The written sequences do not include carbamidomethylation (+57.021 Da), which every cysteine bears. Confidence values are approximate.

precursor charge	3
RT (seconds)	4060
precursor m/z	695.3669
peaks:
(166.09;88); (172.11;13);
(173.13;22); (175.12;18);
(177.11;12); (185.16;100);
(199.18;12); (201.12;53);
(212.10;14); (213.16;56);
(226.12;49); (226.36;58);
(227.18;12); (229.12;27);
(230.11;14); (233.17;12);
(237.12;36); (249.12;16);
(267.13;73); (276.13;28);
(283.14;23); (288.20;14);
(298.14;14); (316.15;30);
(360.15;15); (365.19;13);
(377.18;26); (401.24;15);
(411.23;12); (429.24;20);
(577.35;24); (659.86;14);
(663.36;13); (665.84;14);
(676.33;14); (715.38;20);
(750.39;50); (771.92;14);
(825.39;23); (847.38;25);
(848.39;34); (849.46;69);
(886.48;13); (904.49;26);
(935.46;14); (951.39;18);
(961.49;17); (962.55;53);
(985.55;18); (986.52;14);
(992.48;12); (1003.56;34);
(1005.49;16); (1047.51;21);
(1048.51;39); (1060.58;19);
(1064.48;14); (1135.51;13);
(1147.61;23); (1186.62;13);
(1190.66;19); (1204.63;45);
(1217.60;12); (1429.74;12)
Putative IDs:
* VIVQHPETVGSGPQLFQTF 99%
Modifications: none; Elemental formula: C96H146N24O28; Theoretical neutral mass: 2083.0738 Da; Precursor error: +2.4 ppm; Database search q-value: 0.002; Observed mass: 2083.079 Da; Order not shown by the fragments: V1-I2, V3-H5, P6-T8, P13-Q14, F16-Q17
Peak labels: 166.09 is y1; 185.16 is a2; 213.16 is b2; 249.12 is y2-H2O; 267.13 is y2; 283.14 is GPQ internal; 365.19 is VQH internal; 377.18 is y3-H2O; 577.35 is b5; 715.38 is b14^2; 771.92 is b15^2; 886.48 is b8-H2O; 904.49 is b8; 985.55 is b9-H2O; 1003.56 is b9; 1060.58 is b10; 1147.61 is b11; 1186.62 is b12-H2O; 1204.63 is b12; 1429.74 is b14

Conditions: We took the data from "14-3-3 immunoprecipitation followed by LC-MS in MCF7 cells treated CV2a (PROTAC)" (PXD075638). The sample was obtained from Homo sapiens. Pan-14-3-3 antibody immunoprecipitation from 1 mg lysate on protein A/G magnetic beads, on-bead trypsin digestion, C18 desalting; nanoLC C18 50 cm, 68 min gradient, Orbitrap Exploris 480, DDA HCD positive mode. Sample conditions: strain: MCF7; material: cells; extract: pan-14-3-3 immunoprecipitation. The digest was prepared with trypsin. Instrument and fragmentation method: Orbitrap Exploris 480, HCD.